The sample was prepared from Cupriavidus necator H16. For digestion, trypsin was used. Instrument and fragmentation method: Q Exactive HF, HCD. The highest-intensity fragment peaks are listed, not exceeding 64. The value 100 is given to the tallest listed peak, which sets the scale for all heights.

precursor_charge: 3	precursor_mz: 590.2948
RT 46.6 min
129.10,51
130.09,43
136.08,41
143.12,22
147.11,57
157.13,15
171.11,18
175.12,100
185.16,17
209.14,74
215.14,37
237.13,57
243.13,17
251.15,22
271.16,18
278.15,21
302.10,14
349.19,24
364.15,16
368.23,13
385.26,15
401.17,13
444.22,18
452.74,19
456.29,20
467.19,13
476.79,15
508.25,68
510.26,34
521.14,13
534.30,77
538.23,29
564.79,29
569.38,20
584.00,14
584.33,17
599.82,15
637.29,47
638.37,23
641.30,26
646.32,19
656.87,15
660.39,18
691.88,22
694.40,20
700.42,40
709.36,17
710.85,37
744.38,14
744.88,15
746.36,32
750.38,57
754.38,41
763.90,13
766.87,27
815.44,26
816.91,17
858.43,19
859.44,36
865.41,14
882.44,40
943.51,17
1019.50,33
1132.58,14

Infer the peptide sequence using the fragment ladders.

From precursor m/z 590.2948 and charge 3+, the neutral mass comes to 1767.863 Da.

For the y series, read from the C-terminus and start from water plus a proton (19.018):
y1 147.11: +128.09 = K
y2 278.15: +131.04 = M
y3 349.19: +71.04 = A
y5 641.30: +292.11 = a gap, perhaps E + Y
y6 754.38: +113.08 = L/I
y7 882.44: +128.06 = Q
y8 1019.50: +137.06 = H
y9 1132.58: +113.08 = L/I
Whole peptide (MH+) minus the last y ion: 636.29 = an open gap

The b ions, taken from the N-terminus, build up from a proton (1.007):
b2 237.13: +236.12 = a gap, perhaps H + V
b4 467.19: +230.06 = a mass that would fit D + D
b5 538.23: +71.04 = A
b6 637.29: +99.06 = V
b7 750.38: +113.09 = L/I

Partial sequence: (236.12 Da)(230.06 Da)AVLHQL(292.11 Da)AMK. Any L could be I.

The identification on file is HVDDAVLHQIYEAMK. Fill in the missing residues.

Gap 236.12 -> HV (236.127)
Gap 230.06 -> DD (230.054)
Gap 292.11 -> YE (292.106)
Peptide mass: 1767.861 Da (calculated).

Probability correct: 0.99
Labelled peaks:
129.10: y1-H2O
130.09: y1-NH3
136.08: immonium Y
143.12: internal AV-CO
147.11: y1
171.11: internal AV
209.14: a2
237.13: b2
251.15: internal LH
278.15: y2
302.10: internal DDA
349.19: y3
364.15: internal YEA
401.17: internal VDDA
444.22: b8^2
467.19: b4
508.25: b9^2
510.26: y8^2
538.23: b5
564.79: b10^2
637.29: b6
641.30: y5
646.32: b11^2
709.36: y12^2
710.85: b12^2
746.36: b13^2
750.38: b7
754.38: y6
766.87: y13^2
865.41: y7-NH3
882.44: y7
1019.50: y8
1132.58: y9
Another precursor seems to contribute: RRVEGILQDMLAPIR/3 at m/z 589.67, with y1 175.12, y3 385.26, y4 456.29, y5 569.38, y6 700.42, y7 815.44, y8 943.51